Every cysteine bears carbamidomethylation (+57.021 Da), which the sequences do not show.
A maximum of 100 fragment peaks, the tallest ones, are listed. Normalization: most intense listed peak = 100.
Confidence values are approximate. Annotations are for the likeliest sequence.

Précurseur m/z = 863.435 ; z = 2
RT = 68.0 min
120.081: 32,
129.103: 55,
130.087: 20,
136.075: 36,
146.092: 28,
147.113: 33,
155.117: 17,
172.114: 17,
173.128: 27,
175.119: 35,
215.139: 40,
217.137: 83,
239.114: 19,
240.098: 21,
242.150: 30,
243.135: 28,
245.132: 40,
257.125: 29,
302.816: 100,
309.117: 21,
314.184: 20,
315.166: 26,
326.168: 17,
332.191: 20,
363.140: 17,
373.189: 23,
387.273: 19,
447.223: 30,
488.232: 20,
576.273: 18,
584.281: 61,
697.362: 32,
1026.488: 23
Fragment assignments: y1 +K = 147.113, y3 +QG = 332.191, y4 +D = 447.223, y5 +H = 584.281, y6 +L = 697.362, b2 +ML = 245.132, b3 +Q = 373.189, y1-H2O = 129.103, y1-NH3 = 130.087, y3-H2O = 314.184, y3-NH3 = 315.166, a2 = 217.137
Best candidate: MLQQSIEQALHDQGK - firm
Elemental formula: C72H120N22O25S
Bonds covered: 7 of 14
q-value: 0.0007
From protein: Cell division protein ZapA (PMI2026, B4F0P4)
Protein positions: 85-99
Species: Proteus mirabilis

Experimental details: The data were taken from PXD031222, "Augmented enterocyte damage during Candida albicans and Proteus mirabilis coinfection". The study's record names Candida albicans and Proteus mirabilis HI4320. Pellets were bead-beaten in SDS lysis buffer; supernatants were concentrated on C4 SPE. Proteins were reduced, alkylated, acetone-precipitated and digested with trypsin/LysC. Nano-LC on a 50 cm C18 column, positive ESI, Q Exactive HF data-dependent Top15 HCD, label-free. The sample: strain: HI4320; medium: KBM cell culture medium; treatment: none (unconditioned medium); time: 5 h. Proteins were digested with trypsin. The spectra were recorded on Q Exactive HF.